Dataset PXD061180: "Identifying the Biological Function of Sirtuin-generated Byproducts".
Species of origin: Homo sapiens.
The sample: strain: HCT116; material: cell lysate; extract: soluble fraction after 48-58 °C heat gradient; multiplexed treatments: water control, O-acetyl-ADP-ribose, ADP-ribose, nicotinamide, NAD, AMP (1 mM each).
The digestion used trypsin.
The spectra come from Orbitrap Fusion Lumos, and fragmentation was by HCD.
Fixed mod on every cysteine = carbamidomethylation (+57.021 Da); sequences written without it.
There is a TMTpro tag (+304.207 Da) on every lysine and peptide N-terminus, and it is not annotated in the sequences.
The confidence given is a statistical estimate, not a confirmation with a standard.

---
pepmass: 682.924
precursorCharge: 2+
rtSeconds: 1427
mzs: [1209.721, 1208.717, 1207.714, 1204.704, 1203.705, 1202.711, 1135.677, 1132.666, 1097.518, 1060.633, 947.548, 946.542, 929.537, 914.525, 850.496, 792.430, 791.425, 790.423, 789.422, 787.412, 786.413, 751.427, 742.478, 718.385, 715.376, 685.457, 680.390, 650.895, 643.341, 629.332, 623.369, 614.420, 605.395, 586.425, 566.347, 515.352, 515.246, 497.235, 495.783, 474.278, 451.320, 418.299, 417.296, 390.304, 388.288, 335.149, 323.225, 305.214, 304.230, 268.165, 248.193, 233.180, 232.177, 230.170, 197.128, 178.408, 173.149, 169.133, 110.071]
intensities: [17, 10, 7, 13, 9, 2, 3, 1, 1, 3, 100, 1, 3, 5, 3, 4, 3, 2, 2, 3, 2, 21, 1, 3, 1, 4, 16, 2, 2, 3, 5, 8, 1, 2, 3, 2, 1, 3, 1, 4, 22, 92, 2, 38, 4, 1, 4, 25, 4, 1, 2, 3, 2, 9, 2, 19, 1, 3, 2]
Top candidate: IPVAGGDK (99%)
Modifications: only the fixed ones
Calculated monoisotopic mass: 1363.8320 Da
Peaks accounted for: 451.320 y1, 566.347 y2, 623.369 y3, 680.390 y4, 751.427 y5, 850.496 y6, 947.548 y7, 474.278 y7(2+), 418.299 b1, 515.352 b2, 614.420 b3, 685.457 b4, 742.478 b5, 914.525 b7, 929.537 y7-H2O, 390.304 a1, 586.425 a3, 169.133 PV-CO internal, 197.128 PV internal, 268.165 PVA internal, 497.235 PVAGGD internal, 305.214 cleaved tag